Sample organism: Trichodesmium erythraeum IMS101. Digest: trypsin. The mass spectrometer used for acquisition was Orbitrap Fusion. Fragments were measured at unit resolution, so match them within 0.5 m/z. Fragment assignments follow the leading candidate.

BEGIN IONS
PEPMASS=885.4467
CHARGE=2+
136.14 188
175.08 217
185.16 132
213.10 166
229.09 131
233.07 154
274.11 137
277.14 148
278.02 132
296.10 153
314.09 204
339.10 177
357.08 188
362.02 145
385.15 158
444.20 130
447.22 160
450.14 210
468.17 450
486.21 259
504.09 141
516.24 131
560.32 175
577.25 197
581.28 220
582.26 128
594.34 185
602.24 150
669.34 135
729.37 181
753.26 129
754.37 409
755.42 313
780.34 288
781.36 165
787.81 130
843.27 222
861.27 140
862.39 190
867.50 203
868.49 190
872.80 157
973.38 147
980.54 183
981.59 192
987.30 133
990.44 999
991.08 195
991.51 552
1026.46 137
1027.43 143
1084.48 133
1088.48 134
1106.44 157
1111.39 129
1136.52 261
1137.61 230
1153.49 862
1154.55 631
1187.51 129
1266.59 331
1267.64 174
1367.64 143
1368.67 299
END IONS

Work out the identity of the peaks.
y1+ 175.08 | y4+ 447.22 | y5+ 594.34 | y8+ 990.44 | y9+ 1153.49 | y10+ 1266.59 | y11+ 1367.64 | b5+ 504.09 | y9-NH3+ 1136.52 | b2-H2O+ 213.10 | b3-H2O+ 314.09 | b4-H2O+ 385.15 | b5-H2O+ 486.21 | y5-NH3+ or y9++ 577.25 | y6+ or b7+ 780.34 | imm Y 136.14 | y9-NH3+ isotope 1137.61 | y9+ isotope 1154.55 | y10+ isotope 1267.64

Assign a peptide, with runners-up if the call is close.
ETTATIYPLWFGTNR
Estimated confidence: confident, 99%